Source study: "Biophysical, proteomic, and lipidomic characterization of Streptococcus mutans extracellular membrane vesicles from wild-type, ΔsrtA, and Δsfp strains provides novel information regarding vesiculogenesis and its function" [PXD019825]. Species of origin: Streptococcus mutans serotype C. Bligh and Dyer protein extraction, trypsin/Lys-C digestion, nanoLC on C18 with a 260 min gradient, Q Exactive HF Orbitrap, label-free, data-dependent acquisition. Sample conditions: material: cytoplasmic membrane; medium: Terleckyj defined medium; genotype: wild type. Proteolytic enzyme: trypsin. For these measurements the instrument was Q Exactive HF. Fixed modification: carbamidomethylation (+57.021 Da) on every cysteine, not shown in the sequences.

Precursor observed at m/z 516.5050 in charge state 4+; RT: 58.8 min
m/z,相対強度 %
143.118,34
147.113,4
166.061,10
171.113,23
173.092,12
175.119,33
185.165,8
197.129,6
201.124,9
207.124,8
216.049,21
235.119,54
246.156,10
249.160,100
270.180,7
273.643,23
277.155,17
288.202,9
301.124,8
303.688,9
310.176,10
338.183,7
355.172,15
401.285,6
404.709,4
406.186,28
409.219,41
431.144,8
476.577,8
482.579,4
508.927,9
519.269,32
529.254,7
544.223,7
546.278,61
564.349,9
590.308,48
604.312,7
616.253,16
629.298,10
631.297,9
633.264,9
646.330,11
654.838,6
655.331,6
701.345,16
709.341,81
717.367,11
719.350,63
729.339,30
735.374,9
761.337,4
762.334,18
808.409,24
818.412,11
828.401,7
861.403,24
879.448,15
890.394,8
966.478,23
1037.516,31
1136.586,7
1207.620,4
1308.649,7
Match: YIEDPHTAVASAVYHAYR
Confidence: 99%
Also possible: none
Modified residues: none; Elemental formula: C94H135N25O28; Theoretical neutral mass: 2061.9908 Da; Bond coverage: 14 of 17; Source protein: Threonine synthase (IGS65_007990, A0AAX1K1Z2); Precursor neutral mass: 2061.991 Da
Assigned peaks:
- 143.118: AV-CO internal
- 171.113: AV internal
- 173.092: TA internal
- 175.119: y1+
- 207.124: PH-CO internal
- 235.119: PH internal
- 249.160: a2+
- 273.643: y4++
- 277.155: b2+
- 338.183: y2+
- 355.172: y5++
- 404.709: y6++
- 409.219: y3+
- 482.579: y13+++
- 529.254: y4-NH3+
- 546.278: y4+
- 604.312: y11++
- 646.330: y12-NH3++
- 654.838: y12++
- 709.341: y5+
- 808.409: y6+
- 879.448: y7+
- 966.478: y8+
- 1037.516: y9+
- 1136.586: y10+
- 1207.620: y11+